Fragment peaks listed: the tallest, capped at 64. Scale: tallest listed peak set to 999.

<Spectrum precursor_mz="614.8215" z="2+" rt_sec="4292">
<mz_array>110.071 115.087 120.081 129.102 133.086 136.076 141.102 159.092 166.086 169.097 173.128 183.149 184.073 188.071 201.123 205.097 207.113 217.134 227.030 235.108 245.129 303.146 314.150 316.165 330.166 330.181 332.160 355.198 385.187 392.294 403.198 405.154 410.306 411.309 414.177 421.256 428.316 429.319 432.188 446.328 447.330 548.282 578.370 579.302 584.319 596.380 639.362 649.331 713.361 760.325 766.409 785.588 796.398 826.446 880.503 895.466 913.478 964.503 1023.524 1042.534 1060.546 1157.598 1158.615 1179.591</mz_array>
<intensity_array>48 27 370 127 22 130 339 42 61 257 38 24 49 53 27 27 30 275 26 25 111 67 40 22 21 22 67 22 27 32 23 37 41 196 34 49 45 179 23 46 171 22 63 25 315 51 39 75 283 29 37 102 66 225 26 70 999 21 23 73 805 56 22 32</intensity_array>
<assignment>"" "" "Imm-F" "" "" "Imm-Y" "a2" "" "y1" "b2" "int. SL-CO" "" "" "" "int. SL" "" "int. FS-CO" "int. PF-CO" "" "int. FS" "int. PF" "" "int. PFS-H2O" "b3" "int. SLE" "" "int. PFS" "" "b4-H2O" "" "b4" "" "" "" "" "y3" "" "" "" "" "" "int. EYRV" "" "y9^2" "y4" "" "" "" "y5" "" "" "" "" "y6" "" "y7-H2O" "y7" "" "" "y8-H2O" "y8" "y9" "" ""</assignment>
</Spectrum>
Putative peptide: APFSLEYRVF (99%)
Modifications: none | Calculated monoisotopic mass: 1227.6288 Da | Precursor mass error: -0.3 ppm | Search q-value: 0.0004 | Species: Homo sapiens

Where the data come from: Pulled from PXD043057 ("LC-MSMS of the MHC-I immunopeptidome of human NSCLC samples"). The sample analysed here came from Homo sapiens. Conditions of this sample: material: lung tumor tissue; clinical group: non-small cell lung carcinoma; extract: MHC class I immunoprecipitation (W6/32), eluted peptides. Prep note: protease digestion skipped. Note that the instrument was orbitrap.